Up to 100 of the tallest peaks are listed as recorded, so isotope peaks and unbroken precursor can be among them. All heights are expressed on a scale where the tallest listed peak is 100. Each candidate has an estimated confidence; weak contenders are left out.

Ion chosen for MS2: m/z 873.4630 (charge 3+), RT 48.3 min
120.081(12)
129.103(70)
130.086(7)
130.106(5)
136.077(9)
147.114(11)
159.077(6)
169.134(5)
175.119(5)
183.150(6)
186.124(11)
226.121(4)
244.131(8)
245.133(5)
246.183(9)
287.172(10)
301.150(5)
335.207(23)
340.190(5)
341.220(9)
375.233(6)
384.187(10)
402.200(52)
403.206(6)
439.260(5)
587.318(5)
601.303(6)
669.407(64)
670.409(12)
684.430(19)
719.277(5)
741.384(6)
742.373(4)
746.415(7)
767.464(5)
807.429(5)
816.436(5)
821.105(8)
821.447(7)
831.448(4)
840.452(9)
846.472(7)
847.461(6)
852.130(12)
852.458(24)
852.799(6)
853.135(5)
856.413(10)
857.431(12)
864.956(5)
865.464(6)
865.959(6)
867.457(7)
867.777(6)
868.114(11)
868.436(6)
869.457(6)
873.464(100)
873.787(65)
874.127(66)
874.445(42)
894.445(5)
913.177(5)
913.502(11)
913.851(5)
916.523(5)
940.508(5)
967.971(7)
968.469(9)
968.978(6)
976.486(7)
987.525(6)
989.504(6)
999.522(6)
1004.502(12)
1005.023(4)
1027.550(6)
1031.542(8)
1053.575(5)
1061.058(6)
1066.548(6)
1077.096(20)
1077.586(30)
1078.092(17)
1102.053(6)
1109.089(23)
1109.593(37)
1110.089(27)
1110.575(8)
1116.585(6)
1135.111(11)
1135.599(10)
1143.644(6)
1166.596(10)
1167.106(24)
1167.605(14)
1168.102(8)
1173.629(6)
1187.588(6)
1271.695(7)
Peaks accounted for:
- 120.081: immonium F
- 129.103: y1-H2O
- 130.086: y1-NH3
- 130.106: y1-H2O isotope
- 147.114: y1
- 159.077: b2
- 246.183: y2
- 287.172: b3
- 301.150: int GKD
- 340.190: int PLE
- 384.187: b4-H2O
- 402.200: b4
- 403.206: b4 isotope
- 439.260: int PLEV
- 684.430: y6
- 741.384: b7
- 767.464: y7-CH4SO
- 807.429: y14-H2O++
- 816.436: y14++
- 840.452: b8
- 852.130: p-CH4SO+++
- 852.458: p-CH4SO+++ isotope
- 852.799: p-CH4SO+++ 2nd isotope
- 853.135: p-CH4SO+++ 3rd isotope
- 867.457: p-H2O+++
- 867.777: p-NH3+++
- 868.114: p-NH3+++ isotope
- 873.464: p+++
- 894.445: b16++
- 913.502: y8-NH3
- 967.971: b17++
- 968.469: b17++ isotope
- 968.978: b17++ 2nd isotope
- 987.525: b9
- 1027.550: y9-NH3
- 1077.096: y19-CH4SO++
- 1109.089: y19++
- 1109.593: y19++ isotope
- 1110.089: y19++ 2nd isotope
- 1116.585: b10
- 1166.596: y20++
- 1167.106: y20++ isotope
- 1167.605: y20++ 2nd isotope
- 1168.102: y20++ 3rd isotope
Peptide: TGKDPLEVFEQAMKNVM(ox)PVLEVK (80%); else TGKDPLEVFEQAM(ox)KNVMPVLEVK (5%)
Neutral mass: 2617.367 Da

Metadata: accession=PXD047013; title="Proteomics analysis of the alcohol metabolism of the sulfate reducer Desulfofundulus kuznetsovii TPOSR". The material is from Desulfofundulus sp. TPOSR. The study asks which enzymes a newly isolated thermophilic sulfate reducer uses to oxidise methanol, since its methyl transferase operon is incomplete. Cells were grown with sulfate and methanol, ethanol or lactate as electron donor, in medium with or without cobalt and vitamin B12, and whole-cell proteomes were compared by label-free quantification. Sample details: strain: TPOSR (DSM 110707); genome: GCF_011393055.1; material: cells; treatment: lactate (20 mM) as electron donor; time: mid-exponential phase. The sample was digested using trypsin. Instrument used: Orbitrap Exploris 480. Fragmentation used: HCD.